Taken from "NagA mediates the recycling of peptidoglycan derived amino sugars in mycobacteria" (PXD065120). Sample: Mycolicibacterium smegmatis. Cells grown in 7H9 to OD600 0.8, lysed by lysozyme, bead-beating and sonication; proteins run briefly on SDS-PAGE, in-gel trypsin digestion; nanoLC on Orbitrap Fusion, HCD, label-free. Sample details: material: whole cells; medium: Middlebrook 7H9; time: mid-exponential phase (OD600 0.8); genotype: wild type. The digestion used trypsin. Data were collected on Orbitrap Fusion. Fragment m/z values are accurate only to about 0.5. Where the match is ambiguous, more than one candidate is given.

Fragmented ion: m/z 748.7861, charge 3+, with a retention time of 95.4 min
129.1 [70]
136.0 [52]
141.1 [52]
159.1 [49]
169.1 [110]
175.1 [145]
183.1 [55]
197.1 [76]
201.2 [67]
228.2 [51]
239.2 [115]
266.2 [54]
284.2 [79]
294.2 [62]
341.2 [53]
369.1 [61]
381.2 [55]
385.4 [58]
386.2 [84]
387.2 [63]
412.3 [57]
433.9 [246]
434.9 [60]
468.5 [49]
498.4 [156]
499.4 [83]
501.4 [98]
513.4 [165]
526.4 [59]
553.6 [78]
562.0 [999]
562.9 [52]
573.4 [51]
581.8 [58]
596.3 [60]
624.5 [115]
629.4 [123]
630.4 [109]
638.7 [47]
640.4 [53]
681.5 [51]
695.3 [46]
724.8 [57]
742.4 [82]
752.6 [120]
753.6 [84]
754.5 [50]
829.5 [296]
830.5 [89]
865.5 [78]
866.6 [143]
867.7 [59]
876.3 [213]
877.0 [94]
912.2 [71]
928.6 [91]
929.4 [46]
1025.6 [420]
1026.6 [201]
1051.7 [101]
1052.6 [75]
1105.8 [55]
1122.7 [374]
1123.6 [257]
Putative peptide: KLGLLVGALADAPPVSLQVQVR (0.99)
Elemental formula: C102H178N28O28; Calculated monoisotopic mass: 2243.3365 Da; Share of listed intensity explained: 51%; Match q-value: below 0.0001; Source protein: D-3-phosphoglycerate dehydrogenase (serA, I7FJ29); Position in protein: 332-353; Measured neutral mass: 2243.336 Da; Order not shown by the fragments: K1-L4, L5-V6, A10-D11, V19-V21
Ion assignments: 562.0 b12^2+ | 1025.6 y9 | 1122.7 y10 or b12 | 829.5 y7 | 1026.6 y9 isotope | 513.4 y9^2+ | 175.1 y1 | 629.4 y5 | 752.6 b8 | 624.5 b6 | 1051.7 b11 | 501.4 y4 | 928.6 y8 | 830.5 y7 isotope | 742.4 y6 | 865.5 b9 | 1052.6 b11 isotope | 526.4 b11^2+ | 412.3 b4 | 681.5 b7